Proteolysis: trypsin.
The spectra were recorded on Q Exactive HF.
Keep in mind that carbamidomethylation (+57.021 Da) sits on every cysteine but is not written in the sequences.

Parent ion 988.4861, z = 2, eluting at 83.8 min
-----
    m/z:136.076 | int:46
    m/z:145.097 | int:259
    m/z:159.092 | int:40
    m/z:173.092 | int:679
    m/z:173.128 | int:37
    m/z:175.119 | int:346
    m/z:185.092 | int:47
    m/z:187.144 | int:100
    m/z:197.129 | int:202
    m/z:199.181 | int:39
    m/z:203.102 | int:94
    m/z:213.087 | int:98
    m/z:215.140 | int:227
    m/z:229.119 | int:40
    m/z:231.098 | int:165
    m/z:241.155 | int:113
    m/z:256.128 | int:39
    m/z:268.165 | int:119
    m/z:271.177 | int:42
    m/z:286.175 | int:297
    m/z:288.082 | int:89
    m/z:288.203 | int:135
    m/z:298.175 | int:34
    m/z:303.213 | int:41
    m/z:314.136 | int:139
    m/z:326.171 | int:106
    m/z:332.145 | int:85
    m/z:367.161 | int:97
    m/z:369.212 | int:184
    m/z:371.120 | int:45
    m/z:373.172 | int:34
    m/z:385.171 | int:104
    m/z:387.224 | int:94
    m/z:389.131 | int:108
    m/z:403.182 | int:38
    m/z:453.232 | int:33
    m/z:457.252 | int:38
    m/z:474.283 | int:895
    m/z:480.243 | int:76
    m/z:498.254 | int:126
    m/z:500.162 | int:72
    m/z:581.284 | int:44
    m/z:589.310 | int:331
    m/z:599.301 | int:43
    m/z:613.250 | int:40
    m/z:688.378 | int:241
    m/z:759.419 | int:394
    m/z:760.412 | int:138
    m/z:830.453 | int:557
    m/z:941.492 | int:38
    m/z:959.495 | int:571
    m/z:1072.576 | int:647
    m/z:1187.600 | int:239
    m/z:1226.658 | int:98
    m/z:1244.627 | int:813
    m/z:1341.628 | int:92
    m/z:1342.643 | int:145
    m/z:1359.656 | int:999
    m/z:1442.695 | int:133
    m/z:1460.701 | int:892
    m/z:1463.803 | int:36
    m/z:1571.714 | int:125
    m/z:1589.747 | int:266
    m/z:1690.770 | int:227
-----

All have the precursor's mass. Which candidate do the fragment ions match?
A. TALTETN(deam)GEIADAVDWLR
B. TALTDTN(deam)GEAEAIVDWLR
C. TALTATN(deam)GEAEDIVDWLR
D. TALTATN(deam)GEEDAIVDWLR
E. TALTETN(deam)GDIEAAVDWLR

It is E, TALTETN(deam)GDIEAAVDWLR. Count of matched b and y ions: 15 for A, 11 for B, 10 for C, 10 for D and 17 for E.

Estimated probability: 99%
Fragment ions: a2 145.10, immonium W 159.09, b2 173.09, y1 175.12, int(LT-CO) 187.14, int(LT-H2O) 197.13, int(TE-CO) 203.10, int(TE-H2O) 213.09, int(LT) 215.14, int(DI) 229.12, int(TE) 231.10, b3-H2O 268.17, y2-NH3 271.18, b3 286.18, int(N(deam)GD) 288.08, y2 288.20, int(TET-H2O) 314.14, int(TET) 332.15, b4-H2O 369.21, b4 387.22, int(TN(deam)GD) 389.13, y3-NH3 457.25, y3 474.28, b5-H2O 498.25, y4 589.31, b6-H2O 599.30, y5 688.38, y6 759.42, y7 830.45, y8-H2O 941.49, y8 959.50, y9 1072.58, y10 1187.60, y11 1244.63, y12 1359.66, y13-H2O 1442.70, y13 1460.70, y14 1589.75